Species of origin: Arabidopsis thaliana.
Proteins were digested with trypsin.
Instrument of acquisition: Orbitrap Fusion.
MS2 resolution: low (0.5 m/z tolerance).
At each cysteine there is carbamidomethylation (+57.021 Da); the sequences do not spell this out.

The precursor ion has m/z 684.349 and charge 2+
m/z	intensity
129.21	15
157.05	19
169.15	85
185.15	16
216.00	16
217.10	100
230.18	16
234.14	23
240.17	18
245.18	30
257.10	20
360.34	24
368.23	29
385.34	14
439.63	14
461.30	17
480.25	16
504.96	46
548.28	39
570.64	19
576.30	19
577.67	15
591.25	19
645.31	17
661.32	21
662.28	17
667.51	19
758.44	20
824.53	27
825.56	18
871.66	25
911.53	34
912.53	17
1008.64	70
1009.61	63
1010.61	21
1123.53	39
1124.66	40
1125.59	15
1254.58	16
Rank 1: IMDPSYLSQVSK (confidence 0.99)
Calculated monoisotopic mass: 1366.6803 Da | Share of listed intensity explained: 48% | Residues the ladder does not order: Q9-V10, S11-K12
Labelled peaks: 129.21 = y1-H2O | 217.10 = a2 | 234.14 = y2 | 245.18 = b2 | 360.34 = b3 | 461.30 = y4 | 504.96 = y9(2+) | 548.28 = y5 | 661.32 = y6 | 824.53 = y7 | 825.56 = y7 13C | 911.53 = y8 | 912.53 = y8 13C | 1008.64 = y9 | 1123.53 = y10 | 1254.58 = y11